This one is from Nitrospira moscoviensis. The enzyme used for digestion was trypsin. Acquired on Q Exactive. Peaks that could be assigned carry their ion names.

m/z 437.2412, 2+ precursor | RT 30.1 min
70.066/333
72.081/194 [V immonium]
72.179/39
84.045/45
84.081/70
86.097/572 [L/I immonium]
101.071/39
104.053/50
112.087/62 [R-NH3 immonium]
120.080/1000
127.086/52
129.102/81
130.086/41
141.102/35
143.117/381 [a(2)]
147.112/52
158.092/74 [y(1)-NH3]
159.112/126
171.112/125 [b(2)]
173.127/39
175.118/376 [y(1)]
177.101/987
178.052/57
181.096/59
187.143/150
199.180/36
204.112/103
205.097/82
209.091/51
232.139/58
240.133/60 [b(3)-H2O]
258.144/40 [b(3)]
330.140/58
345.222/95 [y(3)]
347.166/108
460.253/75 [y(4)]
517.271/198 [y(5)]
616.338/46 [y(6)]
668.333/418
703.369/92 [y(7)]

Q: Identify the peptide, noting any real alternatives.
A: GLSVGDVAR (99%)

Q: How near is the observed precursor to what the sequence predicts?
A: -4.3 ppm, based on a calculated m/z of 437.2431.